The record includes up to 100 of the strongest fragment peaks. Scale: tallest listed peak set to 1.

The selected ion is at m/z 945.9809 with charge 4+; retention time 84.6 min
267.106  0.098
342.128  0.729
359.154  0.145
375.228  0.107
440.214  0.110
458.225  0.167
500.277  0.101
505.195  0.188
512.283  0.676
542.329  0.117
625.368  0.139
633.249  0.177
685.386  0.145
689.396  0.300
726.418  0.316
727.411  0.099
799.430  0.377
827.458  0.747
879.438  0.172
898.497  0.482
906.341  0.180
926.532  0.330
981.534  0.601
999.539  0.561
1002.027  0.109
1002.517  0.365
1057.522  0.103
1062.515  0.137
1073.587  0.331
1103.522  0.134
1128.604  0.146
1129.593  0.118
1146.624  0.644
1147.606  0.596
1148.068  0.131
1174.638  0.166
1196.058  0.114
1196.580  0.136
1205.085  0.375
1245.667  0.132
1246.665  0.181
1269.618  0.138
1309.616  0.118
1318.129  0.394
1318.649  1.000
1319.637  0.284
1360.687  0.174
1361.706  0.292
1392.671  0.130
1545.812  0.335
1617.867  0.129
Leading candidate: AGETVKVNVTFPEDYQSADLAGKDATFVTTIHEVK
How sure: 0.99
Could also be: nothing close
Elemental formula: C168H262N42O57
Monoisotopic mass: 3779.8894 Da
Error: +1.3 ppm
Cleavages seen: 22 of 34
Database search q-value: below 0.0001
Protein match: Trigger factor (tig, Q8CWZ6)
Location: 209-243
Observed mass: 3779.894 Da
Order taken from the database: A1-T4, K6-V7, Y15-Q16, S17-A21, G22-K23, E33-K35
Ions assigned: {"267.11": "int(HE)", "342.13": "int(PED)", "359.15": "b4", "375.23": "y3", "440.21": "b5-H2O", "458.23": "b5", "500.28": "b10(2+)", "505.20": "int(PEDY)", "512.28": "y4", "625.37": "y5", "633.25": "int(PEDYQ)", "685.39": "b7", "726.42": "y6", "799.43": "b8", "827.46": "y7", "898.50": "b9", "926.53": "y8", "981.53": "b10-H2O", "999.54": "b10", "1002.03": "y19(2+)", "1057.52": "y20-NH3(2+)", "1073.59": "y9", "1128.60": "b11-H2O", "1129.59": "b11-NH3", "1146.62": "b11", "1147.61": "y21(2+)", "1174.64": "y10", "1196.58": "y22-NH3(2+)", "1205.09": "y22(2+)", "1245.67": "y11", "1246.67": "y11 M+1", "1269.62": "y23(2+)", "1309.62": "y24-NH3(2+)", "1318.13": "y24(2+)", "1360.69": "y12", "1545.81": "y14"}

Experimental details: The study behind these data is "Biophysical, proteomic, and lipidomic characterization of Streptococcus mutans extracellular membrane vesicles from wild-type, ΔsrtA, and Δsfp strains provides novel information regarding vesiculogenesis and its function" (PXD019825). Sample origin: Streptococcus mutans serotype C. Sample conditions: material: cytoplasmic membrane; medium: Terleckyj defined medium; genotype: srtA deletion. Digested with trypsin. Instrument | Q Exactive HF.